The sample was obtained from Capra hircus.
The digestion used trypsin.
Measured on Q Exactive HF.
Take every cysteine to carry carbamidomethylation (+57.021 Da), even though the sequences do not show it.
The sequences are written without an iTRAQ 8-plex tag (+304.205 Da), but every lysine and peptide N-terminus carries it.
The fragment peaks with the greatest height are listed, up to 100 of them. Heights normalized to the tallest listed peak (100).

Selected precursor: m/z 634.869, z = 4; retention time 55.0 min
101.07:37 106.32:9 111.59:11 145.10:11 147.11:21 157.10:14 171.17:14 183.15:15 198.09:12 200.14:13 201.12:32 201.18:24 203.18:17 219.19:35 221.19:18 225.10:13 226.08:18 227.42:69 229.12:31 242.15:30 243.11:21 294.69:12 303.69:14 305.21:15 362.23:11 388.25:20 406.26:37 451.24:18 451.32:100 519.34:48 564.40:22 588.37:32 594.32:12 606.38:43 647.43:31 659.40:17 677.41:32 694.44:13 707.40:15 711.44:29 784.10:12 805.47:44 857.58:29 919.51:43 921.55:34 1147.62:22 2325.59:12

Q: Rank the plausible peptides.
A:
#1 TISAQNIDILQNPLM(ox)IK, probability 0.99

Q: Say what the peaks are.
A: y1+ at 451.32, b2+ at 519.34, b5+ at 805.47, b3+ at 606.38, b6+ at 919.51, b1+ at 406.26, immonium Q at 101.07, b4+ at 677.41, b3-H2O+ at 588.37, y3-CH4SO+ at 647.43, y5-CH4SO+ at 857.58, y3+ at 711.44, b8+ at 1147.62, y2+ at 564.40, b4-H2O+ at 659.40, cleaved tag at 305.21

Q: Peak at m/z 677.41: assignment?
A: m/z 677.41 is due to b4+, that is, the first 4 residues (TISA), charge 1+.

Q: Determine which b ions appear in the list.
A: b1, b2, b3, b4, b5, b6 and b8.

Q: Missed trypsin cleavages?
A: Count: 0.